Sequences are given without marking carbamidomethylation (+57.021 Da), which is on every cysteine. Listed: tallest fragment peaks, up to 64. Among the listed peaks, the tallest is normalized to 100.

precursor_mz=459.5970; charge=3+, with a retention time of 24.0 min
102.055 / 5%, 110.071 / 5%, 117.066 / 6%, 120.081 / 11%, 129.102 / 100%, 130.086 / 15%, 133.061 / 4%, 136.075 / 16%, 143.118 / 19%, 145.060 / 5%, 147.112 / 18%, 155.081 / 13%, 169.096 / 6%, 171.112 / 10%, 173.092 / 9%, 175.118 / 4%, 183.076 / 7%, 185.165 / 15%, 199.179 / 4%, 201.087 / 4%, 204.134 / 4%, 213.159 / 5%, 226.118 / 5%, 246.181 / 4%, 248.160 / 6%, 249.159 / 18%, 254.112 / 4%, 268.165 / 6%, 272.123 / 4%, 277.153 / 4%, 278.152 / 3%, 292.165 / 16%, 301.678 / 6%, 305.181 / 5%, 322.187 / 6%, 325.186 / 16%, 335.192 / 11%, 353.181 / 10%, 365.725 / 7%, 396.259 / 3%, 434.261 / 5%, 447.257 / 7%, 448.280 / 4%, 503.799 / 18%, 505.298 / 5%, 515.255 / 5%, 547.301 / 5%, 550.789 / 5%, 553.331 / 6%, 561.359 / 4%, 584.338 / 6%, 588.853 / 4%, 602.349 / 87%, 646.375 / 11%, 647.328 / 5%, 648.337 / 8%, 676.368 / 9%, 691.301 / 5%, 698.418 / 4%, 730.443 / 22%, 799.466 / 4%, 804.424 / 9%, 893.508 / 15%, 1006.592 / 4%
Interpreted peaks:
m/z 147.11: y1
m/z 248.16: y2
m/z 335.19: y3
m/z 434.26: y4
m/z 505.30: y5
m/z 602.35: y6
m/z 301.68: y6 2+
m/z 730.44: y7
m/z 365.73: y7 2+
m/z 893.51: y8
m/z 447.26: y8 2+
m/z 1006.59: y9
m/z 503.80: y9 2+
m/z 553.33: y10 2+
m/z 588.85: y11 2+
m/z 201.09: b2
m/z 272.12: b3
m/z 129.10: y1-H2O
m/z 130.09: y1-NH3
m/z 584.34: y6-H2O
m/z 183.08: b2-H2O
m/z 254.11: b3-H2O
m/z 353.18: b4-H2O
m/z 102.06: a1
m/z 173.09: a2
m/z 143.12: int(AV-CO)
m/z 169.10: int(PA)
m/z 171.11: int(AV)
m/z 185.17: int(VL-CO)
m/z 213.16: int(VL)
m/z 249.16: int(LY-CO)
m/z 268.17: int(PAV)
m/z 277.15: int(LY)
m/z 292.17: int(YK)
m/z 396.26: int(KPAV)
m/z 136.08: imm. Y
Assignment: EAAVLYKPAVSTK
Assignment confidence: 0.99
Elemental formula: C63H105N15O19 | Explained intensity: 75% | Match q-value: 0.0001 | From protein: Titin (TTN, Q8WZ42) | Location: 32864-32876 | Species: Homo sapiens | Precursor neutral mass: 1375.769 Da | Residues the ladder does not order: E1-A2

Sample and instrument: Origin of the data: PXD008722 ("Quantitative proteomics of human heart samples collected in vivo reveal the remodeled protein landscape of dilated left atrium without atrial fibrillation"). The sample under study is from Homo sapiens. The sample: material: right atrium biopsy; clinical group: mitral valve regurgitation; fraction: 12. Proteins were subjected to digestion with trypsin. Mass spectrometer Q Exactive, fragmentation HCD.